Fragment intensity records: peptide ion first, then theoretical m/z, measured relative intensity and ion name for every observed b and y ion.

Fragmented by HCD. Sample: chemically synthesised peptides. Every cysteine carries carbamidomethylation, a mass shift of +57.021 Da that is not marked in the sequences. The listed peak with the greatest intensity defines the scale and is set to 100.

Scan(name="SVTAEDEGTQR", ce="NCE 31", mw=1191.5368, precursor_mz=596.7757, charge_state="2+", peakList={175.12: (8, "y1"), 187.11: (58, "b2"), 288.16: (26, "b3"), 303.18: (5, "y2"), 359.19: (5, "b4"), 404.23: (6, "y3"), 417.68: (5, "y7 2+"), 453.20: (4, "y8 2+"), 461.25: (28, "y4"), 488.24: (2, "b5"), 503.73: (16, "y9 2+"), 590.29: (28, "y5"), 705.32: (55, "y6"), 834.36: (78, "y7"), 905.40: (56, "y8"), 1006.44: (100, "y9")})

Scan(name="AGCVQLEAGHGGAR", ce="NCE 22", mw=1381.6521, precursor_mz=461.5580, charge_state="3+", peakList={129.07: (8, "b2"), 249.13: (3, "y5 2+"), 277.64: (3, "y6 2+"), 289.10: (39, "b3"), 313.16: (11, "y7 2+"), 360.20: (3, "y4"), 377.68: (14, "y8 2+"), 388.16: (11, "b4"), 434.23: (45, "y9 2+"), 497.26: (5, "y5"), 498.25: (78, "y10 2+"), 512.24: (2, "b10 2+"), 516.22: (4, "b5"), 547.79: (100, "y11 2+"), 554.28: (5, "y6"), 625.32: (7, "y7"), 627.80: (41, "y12 2+"), 629.31: (3, "b6"), 656.31: (33, "y13 2+"), 754.36: (7, "y8"), 758.35: (1, "b7"), 867.44: (5, "y9"), 995.50: (1, "y10")})

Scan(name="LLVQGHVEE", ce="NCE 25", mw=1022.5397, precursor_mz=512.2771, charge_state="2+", peakList={148.06: (9, "y1"), 227.18: (60, "b2"), 277.10: (2, "y2"), 326.24: (8, "b3"), 399.19: (24, "y7 2+"), 438.75: (4, "b8 2+"), 454.30: (2, "b4"), 455.74: (4, "y8 2+"), 513.23: (3, "y4"), 570.25: (19, "y5"), 648.38: (3, "b6"), 698.31: (33, "y6"), 747.45: (5, "b7"), 797.38: (100, "y7"), 876.49: (7, "b8"), 910.46: (16, "y8")})

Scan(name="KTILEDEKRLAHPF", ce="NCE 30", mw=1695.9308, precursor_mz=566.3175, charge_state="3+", peakList={166.09: (16, "y1"), 230.15: (4, "b2"), 263.14: (100, "y2"), 343.23: (2, "b3"), 400.20: (3, "y3"), 434.76: (13, "y7 2+"), 471.24: (1, "y4"), 499.28: (8, "y8 2+"), 556.80: (10, "y9 2+"), 585.36: (2, "b5"), 621.32: (9, "y10 2+"), 649.38: (1, "b11 2+"), 677.86: (23, "y11 2+"), 700.39: (4, "b6"), 717.91: (57, "b12 2+"), 734.40: (33, "y12 2+"), 784.93: (49, "y13 2+"), 829.43: (2, "b7"), 1112.58: (2, "y9"), 1241.63: (1, "y10"), 1354.71: (1, "y11")})

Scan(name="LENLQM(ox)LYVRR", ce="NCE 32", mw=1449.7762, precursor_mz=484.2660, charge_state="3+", peakList={175.12: (13, "y1"), 243.13: (25, "b2"), 353.72: (2, "y5 2+"), 357.18: (7, "b3"), 427.24: (7, "y6 2+"), 491.27: (15, "y7 2+"), 547.81: (18, "y8 2+"), 593.35: (3, "y4"), 604.83: (100, "y9 2+"), 669.35: (72, "y10 2+")})

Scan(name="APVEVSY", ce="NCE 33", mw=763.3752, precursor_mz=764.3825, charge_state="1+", peakList={169.10: (63, "b2"), 182.08: (4, "y1"), 268.17: (49, "b3"), 269.11: (10, "y2"), 368.18: (2, "y3"), 397.21: (100, "b4"), 496.28: (21, "b5"), 497.22: (1, "y4"), 583.31: (8, "b6")})

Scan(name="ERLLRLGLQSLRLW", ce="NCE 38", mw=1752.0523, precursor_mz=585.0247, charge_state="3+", peakList={205.10: (88, "y1"), 286.15: (24, "b2"), 318.18: (29, "y2"), 334.71: (41, "b5 2+"), 399.24: (12, "b3"), 401.73: (3, "y6 2+"), 419.77: (8, "b7 2+"), 474.28: (17, "y3"), 476.31: (15, "b8 2+"), 512.32: (15, "b4"), 540.34: (20, "b9 2+"), 543.33: (3, "y9 2+"), 583.85: (56, "b10 2+"), 587.37: (25, "y4"), 621.38: (15, "y10 2+"), 640.40: (25, "b11 2+"), 674.40: (100, "y5"), 677.92: (39, "y11 2+"), 734.46: (97, "y12 2+"), 802.46: (69, "y6"), 915.54: (14, "y7"), 972.56: (24, "y8"), 1085.65: (15, "y9")})

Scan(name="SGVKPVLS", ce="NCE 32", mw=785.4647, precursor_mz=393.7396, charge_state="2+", peakList={106.05: (67, "y1"), 145.06: (13, "b2"), 219.13: (13, "y2"), 244.13: (7, "b3"), 372.22: (11, "b4"), 415.26: (9, "y4"), 469.28: (15, "b5"), 543.35: (7, "y5"), 568.35: (100, "b6"), 681.43: (9, "b7"), 699.44: (2, "y7")})

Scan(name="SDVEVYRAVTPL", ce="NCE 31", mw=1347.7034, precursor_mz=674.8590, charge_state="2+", peakList={203.07: (6, "b2"), 229.15: (100, "y2"), 302.13: (7, "b3"), 330.20: (18, "y3"), 425.21: (1, "b7 2+"), 431.18: (8, "b4"), 460.73: (1, "b8 2+"), 530.25: (3, "b5"), 609.31: (3, "b11 2+"), 656.41: (3, "y6"), 819.47: (17, "y7"), 849.41: (4, "b7"), 918.54: (16, "y8"), 920.45: (5, "b8"), 1019.52: (19, "b9"), 1047.58: (15, "y9"), 1120.56: (38, "b10"), 1146.65: (1, "y10")})